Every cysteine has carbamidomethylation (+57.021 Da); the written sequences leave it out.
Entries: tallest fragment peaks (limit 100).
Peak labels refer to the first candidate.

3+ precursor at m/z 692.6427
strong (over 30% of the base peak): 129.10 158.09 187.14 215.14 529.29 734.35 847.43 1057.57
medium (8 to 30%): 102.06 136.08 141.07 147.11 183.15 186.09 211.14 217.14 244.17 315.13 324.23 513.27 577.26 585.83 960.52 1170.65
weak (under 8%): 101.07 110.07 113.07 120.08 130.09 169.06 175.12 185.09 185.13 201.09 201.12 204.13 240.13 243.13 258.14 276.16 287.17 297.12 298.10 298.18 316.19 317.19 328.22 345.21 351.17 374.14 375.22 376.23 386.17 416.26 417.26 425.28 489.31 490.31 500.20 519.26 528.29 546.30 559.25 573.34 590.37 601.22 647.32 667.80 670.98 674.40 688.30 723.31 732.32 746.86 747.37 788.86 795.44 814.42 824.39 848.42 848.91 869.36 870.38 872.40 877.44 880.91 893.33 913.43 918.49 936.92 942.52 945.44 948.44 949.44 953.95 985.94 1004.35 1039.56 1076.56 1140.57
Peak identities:
102.06: E immonium
129.10: y1-18
130.09: y1-17
136.08: Y immonium
147.11: y1
158.09: a2
169.06: b2-17
186.09: b2
204.13: y2
287.17: y3-64
297.12: b3-18
298.10: b3-17
315.13: b3
351.17: y3
513.27: y5-64
559.25: y5-18
577.26: y5
667.80: y11^2
688.30: y6-18
723.31: y12-18^2
732.32: y12^2
788.86: y13^2
824.39: y14^2
872.40: y15-18^2
936.92: y16-18^2
1004.35: y8-18
Assignment: NAENAIEALKEYEPEM(ox)GK, carrying an aluminium ion in place of three protons (+23.958 Da) at an undetermined site
Confidence: 0.90

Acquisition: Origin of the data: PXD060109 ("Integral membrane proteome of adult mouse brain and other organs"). The sample was sourced from Mus musculus. Label-free quantitative proteomics of integral membrane fractions from brain and other organs of adult wild-type mice, used to compare the abundance of calcium transport systems (PMCA, NCX, SERCA) across tissues. There is one run per tissue. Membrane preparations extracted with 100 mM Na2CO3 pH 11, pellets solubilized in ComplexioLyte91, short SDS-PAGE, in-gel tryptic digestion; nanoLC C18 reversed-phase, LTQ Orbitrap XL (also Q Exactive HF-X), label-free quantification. Experimental condition: genotype: wild type; material: skeletal muscle; extract: integral membrane fraction (carbonate-extracted); time: adult. The proteins underwent trypsin digestion.